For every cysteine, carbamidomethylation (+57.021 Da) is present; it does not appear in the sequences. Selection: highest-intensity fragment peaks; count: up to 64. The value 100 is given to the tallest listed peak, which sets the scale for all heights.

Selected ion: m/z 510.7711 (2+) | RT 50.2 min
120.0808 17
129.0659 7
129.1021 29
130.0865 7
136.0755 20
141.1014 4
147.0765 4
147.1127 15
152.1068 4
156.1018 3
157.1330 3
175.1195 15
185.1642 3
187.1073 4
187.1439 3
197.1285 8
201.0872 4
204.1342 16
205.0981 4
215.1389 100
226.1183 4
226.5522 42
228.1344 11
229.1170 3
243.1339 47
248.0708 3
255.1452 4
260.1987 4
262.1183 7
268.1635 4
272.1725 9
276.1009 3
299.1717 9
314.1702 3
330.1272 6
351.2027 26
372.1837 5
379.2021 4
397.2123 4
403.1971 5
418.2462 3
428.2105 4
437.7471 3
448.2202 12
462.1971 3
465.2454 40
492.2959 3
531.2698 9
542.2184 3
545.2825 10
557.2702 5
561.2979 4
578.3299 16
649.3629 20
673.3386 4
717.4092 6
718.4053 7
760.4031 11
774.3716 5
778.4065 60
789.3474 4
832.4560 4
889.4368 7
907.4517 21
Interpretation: LEEAINFGK
P(correct): 0.99
Modified residues: none
Chemical formula: C46H73N11O15
Theoretical neutral mass: 1019.5288 Da
Error: -1.1 ppm
Intensity explained: 68%
Backbone bonds with an ion: 8 of 8
Taxon: Fervidobacterium changbaicum
Cleavage: one end was not made by the enzyme
Assignments:
- y1, 147.11
- y2, 204.13
- y3, 351.20
- y4, 465.25
- y5, 578.33
- y6, 649.36
- y7, 778.41
- y8, 907.45
- b2, 243.13
- y1-H2O, 129.10
- y1-NH3, 130.09
- y2-NH3, 187.11
- y4-NH3, 448.22
- y5-NH3, 561.30
- y7-H2O, 760.40
- y8-H2O, 889.44
- a2, 215.14
- internal EA, 201.09
- internal FG, 205.10
- internal IN, 228.13
- internal NF, 262.12
- internal AIN, 299.17
- internal EAI, 314.17
- internal EEA, 330.13
- internal EAIN, 428.21
- Imm-F, 120.08

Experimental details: Sampled organism(s): Fervidobacterium changbaicum. Experimental condition: strain: CBS-1; genome: CP026721. Digestion was done with trypsin. The experiment used Orbitrap Exploris 480 as its mass spectrometer.